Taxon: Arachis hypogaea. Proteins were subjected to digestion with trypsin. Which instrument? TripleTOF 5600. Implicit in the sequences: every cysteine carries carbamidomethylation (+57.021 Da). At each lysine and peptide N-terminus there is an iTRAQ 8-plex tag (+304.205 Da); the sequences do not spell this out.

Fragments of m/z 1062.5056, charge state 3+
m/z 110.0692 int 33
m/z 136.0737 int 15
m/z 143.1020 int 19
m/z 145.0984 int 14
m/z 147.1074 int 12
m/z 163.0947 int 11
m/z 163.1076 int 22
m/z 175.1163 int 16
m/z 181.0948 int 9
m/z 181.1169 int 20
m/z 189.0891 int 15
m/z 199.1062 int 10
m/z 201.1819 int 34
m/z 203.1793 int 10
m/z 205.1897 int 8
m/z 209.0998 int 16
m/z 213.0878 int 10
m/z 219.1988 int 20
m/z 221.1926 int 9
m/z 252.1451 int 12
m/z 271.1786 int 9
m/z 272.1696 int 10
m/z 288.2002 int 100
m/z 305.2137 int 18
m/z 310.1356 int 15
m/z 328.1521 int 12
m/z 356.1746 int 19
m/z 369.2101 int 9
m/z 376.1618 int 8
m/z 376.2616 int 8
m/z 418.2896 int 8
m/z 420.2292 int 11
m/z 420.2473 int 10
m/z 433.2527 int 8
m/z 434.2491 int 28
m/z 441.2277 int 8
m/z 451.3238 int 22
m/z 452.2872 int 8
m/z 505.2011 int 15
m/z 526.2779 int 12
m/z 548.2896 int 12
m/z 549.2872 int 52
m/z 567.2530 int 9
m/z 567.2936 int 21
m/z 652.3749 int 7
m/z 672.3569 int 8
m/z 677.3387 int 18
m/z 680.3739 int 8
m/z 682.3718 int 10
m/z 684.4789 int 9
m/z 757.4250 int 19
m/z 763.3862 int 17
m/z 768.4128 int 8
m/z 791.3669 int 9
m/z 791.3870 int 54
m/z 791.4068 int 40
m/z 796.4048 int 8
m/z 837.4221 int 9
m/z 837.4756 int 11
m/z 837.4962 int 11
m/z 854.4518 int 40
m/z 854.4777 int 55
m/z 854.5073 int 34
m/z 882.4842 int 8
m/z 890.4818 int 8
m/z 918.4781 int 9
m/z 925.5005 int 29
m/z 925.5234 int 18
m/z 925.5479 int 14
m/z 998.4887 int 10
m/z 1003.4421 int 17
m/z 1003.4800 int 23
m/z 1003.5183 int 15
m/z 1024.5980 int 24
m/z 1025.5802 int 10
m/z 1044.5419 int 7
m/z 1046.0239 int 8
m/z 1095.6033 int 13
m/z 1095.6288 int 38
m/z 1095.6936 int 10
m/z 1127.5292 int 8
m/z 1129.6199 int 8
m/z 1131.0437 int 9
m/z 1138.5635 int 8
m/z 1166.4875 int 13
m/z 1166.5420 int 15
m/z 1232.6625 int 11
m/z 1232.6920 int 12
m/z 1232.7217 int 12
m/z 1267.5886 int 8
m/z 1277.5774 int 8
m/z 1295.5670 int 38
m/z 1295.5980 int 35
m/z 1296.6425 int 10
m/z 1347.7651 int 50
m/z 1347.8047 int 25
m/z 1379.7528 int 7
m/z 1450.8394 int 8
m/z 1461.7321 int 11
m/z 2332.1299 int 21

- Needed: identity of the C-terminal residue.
  R (arginine).

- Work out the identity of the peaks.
  288.20: y2; 854.48: y8; 791.39: b4; 549.29: b2; 1295.57: b8; 110.07: imm H; 925.50: y9; 434.25: b1; 1024.60: y10; 1003.48: b6; 2332.13: b18; 757.43: y7; 356.17: AFH internal; 305.21: cleaved tag; 677.34: b3; 175.12: y1; 136.07: imm Y; 1166.54: b7; 1095.60: y11; 328.15: EPT internal; 1232.66: y12; 271.18: y2-17; 1131.04: b17^2+; 1277.58: b8-18; 1267.59: a8; 1379.75: y13

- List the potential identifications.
  EDQNPDYEPTELAFHAVAPPGTVDLR [high]

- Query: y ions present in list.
  y1, y2, y7, y8, y9, y10, y11, y12 and y13.

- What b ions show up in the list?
  b1, b2, b3, b4, b6, b7, b8, b17 and b18.

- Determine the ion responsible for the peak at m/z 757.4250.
  The ion at m/z 757.4250 is y7, corresponding to the last 7 residues (PGTVDLR), charge 1+.